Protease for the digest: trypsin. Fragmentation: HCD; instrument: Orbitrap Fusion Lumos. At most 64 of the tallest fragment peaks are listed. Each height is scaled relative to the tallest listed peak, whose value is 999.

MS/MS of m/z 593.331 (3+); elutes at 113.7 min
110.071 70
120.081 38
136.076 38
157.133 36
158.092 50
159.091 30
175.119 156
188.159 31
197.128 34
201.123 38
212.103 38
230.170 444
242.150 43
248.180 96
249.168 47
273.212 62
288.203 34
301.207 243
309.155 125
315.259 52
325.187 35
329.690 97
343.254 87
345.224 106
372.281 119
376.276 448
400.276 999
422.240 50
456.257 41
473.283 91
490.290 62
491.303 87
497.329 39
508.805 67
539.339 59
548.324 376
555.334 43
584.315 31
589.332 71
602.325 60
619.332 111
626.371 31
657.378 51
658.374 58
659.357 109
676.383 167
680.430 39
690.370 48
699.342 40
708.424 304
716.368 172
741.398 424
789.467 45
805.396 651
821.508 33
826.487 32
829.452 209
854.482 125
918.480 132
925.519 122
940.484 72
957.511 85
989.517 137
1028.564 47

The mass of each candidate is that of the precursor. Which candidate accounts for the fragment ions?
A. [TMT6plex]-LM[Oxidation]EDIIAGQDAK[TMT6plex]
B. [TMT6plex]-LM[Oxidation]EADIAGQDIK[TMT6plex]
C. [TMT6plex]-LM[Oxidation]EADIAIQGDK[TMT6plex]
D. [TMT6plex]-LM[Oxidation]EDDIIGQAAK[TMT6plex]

Result: C, [TMT6plex]-LM[Oxidation]EADIAIQGDK[TMT6plex]. Ion matches (b and y): 4 for A, 9 for B, 12 for C and 4 for D.

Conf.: 99%
Peak annotations: 376.276 = y1 +K[TMT6plex]; 491.303 = y2 +D; 548.324 = y3 +G; 676.383 = y4 +Q; 789.467 = y5 +I; 343.254 = b1 +[TMT6plex]-L; 490.290 = b2 +M[Oxidation]; 619.332 = b3 +E; 690.370 = b4 +A; 805.396 = b5 +D; 918.480 = b6 +I; 989.517 = b7 +A; 658.374 = y4-H2O; 659.357 = y4-NH3; 329.690 = y4-H2O^2; 422.240 = y6-NH3^2; 555.334 = b3-CH4SO; 626.371 = b4-CH4SO; 741.398 = b5-CH4SO; 854.482 = b6-CH4SO; 925.519 = b7-CH4SO; 315.259 = a1; 230.170 = intact tag